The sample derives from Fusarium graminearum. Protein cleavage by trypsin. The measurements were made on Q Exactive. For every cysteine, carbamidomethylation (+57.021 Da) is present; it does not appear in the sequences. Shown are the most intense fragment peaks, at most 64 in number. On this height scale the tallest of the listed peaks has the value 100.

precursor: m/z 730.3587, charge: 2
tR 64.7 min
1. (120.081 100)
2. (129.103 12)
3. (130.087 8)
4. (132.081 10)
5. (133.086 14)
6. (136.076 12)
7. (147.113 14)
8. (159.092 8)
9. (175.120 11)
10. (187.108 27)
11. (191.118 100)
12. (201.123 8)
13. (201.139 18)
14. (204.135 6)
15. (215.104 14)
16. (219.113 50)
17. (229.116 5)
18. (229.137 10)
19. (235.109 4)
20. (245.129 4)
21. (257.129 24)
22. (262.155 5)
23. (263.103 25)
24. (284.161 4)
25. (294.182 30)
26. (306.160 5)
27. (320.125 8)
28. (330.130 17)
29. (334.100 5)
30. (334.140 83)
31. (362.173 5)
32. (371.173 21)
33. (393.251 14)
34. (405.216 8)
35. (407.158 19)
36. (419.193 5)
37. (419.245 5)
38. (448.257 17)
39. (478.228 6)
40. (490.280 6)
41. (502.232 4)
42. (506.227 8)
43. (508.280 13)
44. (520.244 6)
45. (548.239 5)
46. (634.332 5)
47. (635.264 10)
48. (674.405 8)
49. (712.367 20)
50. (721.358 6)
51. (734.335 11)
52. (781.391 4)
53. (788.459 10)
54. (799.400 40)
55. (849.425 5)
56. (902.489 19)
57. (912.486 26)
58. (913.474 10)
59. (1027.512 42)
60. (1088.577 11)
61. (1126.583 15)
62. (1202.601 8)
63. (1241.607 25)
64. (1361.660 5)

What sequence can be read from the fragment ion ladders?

Charge 2+ and m/z 730.3587 put the neutral mass of the precursor at 1458.703 Da.

The y series goes from the C-terminus, and its starting value is water plus a proton (19.018):
y1 147.113: +128.095 = K
y2 294.182: +147.069 = F
y3 393.251: +99.069 = V
y4 508.280: +115.029 = D
y6 712.367: +204.087 = possibly F + G (order not shown)
y7 799.400: +87.033 = S
y8 912.486: +113.086 = L/I
y9 1027.512: +115.026 = D
y10 1126.583: +99.071 = V
y11 1241.607: +115.024 = D
From the final y ion to the full peptide (MH+): 218.10 = possibly A + F (order not shown)

We read the b series from the N-terminus, starting from a proton (1.007):
b2 219.113: +218.106 = possibly A + F (order not shown)
b3 334.140: +115.027 = D
b5 548.239: +214.099 = possibly D + V (order not shown)

The steps fix <218.106>DVDLS<204.087>DVFK, where a mass stands for residues that they leave open. L = Leu or Ile.

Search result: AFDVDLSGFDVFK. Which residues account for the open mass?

218.106 Da is AF, whose residues add up to 218.106.
204.087 Da is GF, whose residues add up to 204.090.
Calculated mass 1458.703 Da; observed 1458.703 Da.

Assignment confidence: 99%
Fragment annotation: 120.081 [imm(F)], 129.103 [y1-H2O], 130.087 [y1-NH3], 147.113 [y1], 187.108 [DV-CO internal], 191.118 [a2], 201.123 [LS internal], 215.104 [DV internal], 219.113 [b2], 235.109 [FD-CO internal], 263.103 [FD internal], 294.182 [y2], 320.125 [GFD internal], 330.130 [DVD internal], 334.140 [b3], 362.173 [FDV internal], 393.251 [y3], 405.216 [LSGF internal], 407.158 [SGFD internal], 419.193 [GFDV internal], 508.280 [y4], 520.244 [a5], 548.239 [b5], 712.367 [y6], 721.358 [prec-H2O++], 781.391 [y7-H2O], 799.400 [y7], 912.486 [y8], 1027.512 [y9], 1126.583 [y10], 1241.607 [y11]